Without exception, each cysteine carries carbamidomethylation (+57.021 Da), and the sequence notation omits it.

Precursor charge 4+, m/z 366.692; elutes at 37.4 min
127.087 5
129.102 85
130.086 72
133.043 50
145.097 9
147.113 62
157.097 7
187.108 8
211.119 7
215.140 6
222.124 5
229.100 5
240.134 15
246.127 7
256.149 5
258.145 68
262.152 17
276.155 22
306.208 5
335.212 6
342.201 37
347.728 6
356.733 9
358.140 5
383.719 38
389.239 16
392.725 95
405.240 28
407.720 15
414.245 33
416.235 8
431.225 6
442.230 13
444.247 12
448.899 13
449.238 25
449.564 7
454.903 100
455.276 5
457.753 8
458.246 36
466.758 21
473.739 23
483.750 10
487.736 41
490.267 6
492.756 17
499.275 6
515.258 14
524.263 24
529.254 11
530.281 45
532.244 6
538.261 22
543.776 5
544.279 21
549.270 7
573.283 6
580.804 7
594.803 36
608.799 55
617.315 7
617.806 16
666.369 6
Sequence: TARAIRDMCLEK
P(correct): 99%
Mods: only the fixed ones; Formula: C59H106N20O19S2; Protein match: U5 small nuclear ribonucleoprotein 200 kDa helicase (LOC113505650, A0A7E5WTU0); Precursor neutral mass: 1462.739 Da
Peak assignments: 454.903 [y11+++] | 392.725 [b7++] | 129.102 [y1-H2O+] | 130.086 [y1-NH3+] | 258.145 [y2-H2O+] | 147.113 [y1+] | 133.043 [C(cam) immonium] | 383.719 [b7-H2O++] | 594.803 [b10++] | 458.246 [b8++] | 449.238 [b8-H2O++] | 538.261 [b9++] | 276.155 [y2+] | 262.152 [b7+++] | 389.239 [y3+] | 529.254 [b9-H2O++] | 145.097 [a2+] | 549.270 [y4+] | 431.225 [y10+++] | 532.244 [y4-NH3+] | 335.212 [b6++]

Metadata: Sample origin: Trichoplusia ni. Sample conditions: strain: High Five cells; material: purified recombinant human UBR4/KCMF1/CALM1 complex with copurified insect proteins; extract: HisTrap affinity and size-exclusion purification. Digestion: trypsin. The mass spectrometer used was Orbitrap Exploris 480, with HCD as the fragmentation method.